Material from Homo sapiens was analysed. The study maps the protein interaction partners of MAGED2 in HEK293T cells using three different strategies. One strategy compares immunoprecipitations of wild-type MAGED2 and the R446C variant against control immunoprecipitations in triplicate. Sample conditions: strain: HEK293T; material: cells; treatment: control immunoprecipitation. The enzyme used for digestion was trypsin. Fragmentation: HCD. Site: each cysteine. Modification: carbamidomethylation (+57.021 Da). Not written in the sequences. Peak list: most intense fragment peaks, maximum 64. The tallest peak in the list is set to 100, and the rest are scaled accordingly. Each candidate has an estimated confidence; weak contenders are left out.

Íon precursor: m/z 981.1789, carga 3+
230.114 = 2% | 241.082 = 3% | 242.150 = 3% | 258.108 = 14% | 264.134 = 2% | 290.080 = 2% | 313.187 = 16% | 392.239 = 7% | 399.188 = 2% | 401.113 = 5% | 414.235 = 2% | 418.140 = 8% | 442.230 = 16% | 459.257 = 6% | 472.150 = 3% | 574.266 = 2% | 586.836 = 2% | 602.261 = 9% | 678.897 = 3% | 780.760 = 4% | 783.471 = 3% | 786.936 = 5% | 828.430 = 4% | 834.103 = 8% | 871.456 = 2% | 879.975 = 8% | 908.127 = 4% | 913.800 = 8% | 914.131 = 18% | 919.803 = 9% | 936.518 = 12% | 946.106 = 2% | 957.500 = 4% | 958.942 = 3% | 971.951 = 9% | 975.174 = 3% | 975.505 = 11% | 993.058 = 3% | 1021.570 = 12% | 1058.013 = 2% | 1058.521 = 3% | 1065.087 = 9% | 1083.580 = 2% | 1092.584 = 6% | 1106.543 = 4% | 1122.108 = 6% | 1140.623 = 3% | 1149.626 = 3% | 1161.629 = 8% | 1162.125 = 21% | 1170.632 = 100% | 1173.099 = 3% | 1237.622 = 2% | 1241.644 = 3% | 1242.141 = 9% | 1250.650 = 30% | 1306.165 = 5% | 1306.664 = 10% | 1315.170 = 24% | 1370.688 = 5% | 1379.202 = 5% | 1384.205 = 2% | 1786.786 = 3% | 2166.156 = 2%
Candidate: ALQECPNSGILWSEAIFLEARPQRR
Est. probability: 0.99
Elemental formula: C129H205N39O38S
Monoisotopic mass: 2940.5028 Da
Precursor error: +4.1 ppm
Bonds covered: 17 of 24
Source protein: Pre-mRNA-processing factor 6 (PRPF6, O94906)
Annotation:
- y(20)++, 1170.632
- y(21)++, 1250.650
- y(22)++, 1315.170
- y(20)-NH3++, 1162.125
- b(3), 313.187
- b(4), 442.230
- QE internal, 258.108
- y(15)++, 936.518
- y(17)++, 1021.570
- prec-NH3+++, 975.505
- y(22)-NH3++, 1306.664
- y(23)+++, 919.803
- y(18)++, 1065.087
- b(5), 602.261
- QEC internal, 418.140
- y(14)++, 879.975
- y(20)-H2O++, 1161.629
- y(6)++, 392.239
- y(19)++, 1122.108
- b(23)++, 1306.165
- y(13)++, 786.936
- y(23)++, 1379.202
- y(23)-NH3++, 1370.688
- y(24)+++, 957.500
- y(11)++, 678.897
- prec-H2O+++, 975.174
- LQ internal, 242.150
- y(16)++, 993.058
- y(21)-H2O++, 1241.644
- y(6), 783.471
- b(24)++, 1384.205
- a(5), 574.266
- y(14)-NH3++, 871.456
- a(4), 414.235
- QE-CO internal, 230.114
- EC internal, 290.080
- y(9)++, 586.836